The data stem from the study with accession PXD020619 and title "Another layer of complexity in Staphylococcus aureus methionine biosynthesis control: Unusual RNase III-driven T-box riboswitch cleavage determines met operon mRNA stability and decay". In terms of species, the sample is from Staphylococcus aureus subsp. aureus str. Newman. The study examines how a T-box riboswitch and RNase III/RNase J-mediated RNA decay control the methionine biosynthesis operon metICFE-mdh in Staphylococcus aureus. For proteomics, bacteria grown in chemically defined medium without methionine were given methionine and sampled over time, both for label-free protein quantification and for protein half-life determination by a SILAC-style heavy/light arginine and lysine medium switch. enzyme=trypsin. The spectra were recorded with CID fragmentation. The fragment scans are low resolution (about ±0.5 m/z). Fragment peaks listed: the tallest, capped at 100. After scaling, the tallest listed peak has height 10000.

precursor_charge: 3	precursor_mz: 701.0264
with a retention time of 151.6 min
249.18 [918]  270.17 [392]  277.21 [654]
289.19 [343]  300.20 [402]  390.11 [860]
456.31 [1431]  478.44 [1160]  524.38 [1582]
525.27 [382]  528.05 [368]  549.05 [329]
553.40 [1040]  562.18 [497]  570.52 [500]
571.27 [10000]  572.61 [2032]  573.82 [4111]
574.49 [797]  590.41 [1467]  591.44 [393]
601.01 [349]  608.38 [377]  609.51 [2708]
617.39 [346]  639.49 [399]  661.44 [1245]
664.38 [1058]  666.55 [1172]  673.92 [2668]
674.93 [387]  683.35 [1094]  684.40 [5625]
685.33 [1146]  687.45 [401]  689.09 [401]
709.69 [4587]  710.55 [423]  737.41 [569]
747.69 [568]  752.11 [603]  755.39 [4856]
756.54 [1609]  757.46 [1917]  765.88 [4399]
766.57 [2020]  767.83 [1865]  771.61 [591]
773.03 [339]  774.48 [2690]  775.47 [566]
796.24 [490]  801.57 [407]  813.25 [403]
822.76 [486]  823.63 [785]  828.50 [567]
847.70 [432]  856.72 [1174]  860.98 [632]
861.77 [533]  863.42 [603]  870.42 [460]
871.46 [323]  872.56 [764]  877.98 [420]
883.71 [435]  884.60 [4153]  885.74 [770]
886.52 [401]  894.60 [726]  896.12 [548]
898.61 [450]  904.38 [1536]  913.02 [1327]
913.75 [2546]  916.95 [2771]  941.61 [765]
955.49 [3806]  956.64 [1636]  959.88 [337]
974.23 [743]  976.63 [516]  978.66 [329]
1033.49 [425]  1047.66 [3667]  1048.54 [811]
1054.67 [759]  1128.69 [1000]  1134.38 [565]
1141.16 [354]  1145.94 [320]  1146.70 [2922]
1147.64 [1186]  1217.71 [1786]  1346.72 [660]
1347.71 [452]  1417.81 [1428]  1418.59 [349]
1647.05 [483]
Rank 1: YIIAEALSDAVAEALDWDK(+8.01)
Certainty: 99%
PTMs: a heavy SILAC label on K19; Formula: C89[13C]6H145N19[15N]2O32; Intensity explained: 69%; Bonds covered: 14 of 18; Protein's organism: Staphylococcus aureus; Order not shown by the fragments: Y1-I2, A4-E5, S8-D9, D18-K19
Annotation: 270.17 [y(2)] | 456.31 [y(3)] | 571.27 [y(4)] | 684.40 [y(5)] | 755.39 [y(6)] | 884.60 [y(7)] | 955.49 [y(8)] | 478.44 [y(8) 2+] | 1054.67 [y(9)] | 528.05 [y(9) 2+] | 664.38 [y(12) 2+] | 856.72 [y(16) 2+] | 913.02 [y(17) 2+] | 277.21 [b(2)] | 590.41 [b(5)] | 661.44 [b(6)] | 774.48 [b(7)] | 976.63 [b(9)] | 1047.66 [b(10)] | 524.38 [b(10) 2+] | 1146.70 [b(11)] | 573.82 [b(11) 2+] | 1217.71 [b(12)] | 609.51 [b(12) 2+] | 1346.72 [b(13)] | 673.92 [b(13) 2+] | 1417.81 [b(14)] | 709.69 [b(14) 2+] | 765.88 [b(15) 2+] | 823.63 [b(16) 2+] | 916.95 [b(17) 2+] | 553.40 [y(4)-H2O] | 737.41 [y(6)-H2O] | 1128.69 [b(11)-H2O] | 249.18 [a(2)] | 591.44 [b(5) isotope] | 685.33 [y(5) isotope] | 775.47 [b(7) isotope] | 885.74 [y(7) isotope] | 956.64 [y(8) isotope] | 1048.54 [b(10) isotope] | 1147.64 [b(11) isotope] | 1347.71 [b(13) isotope]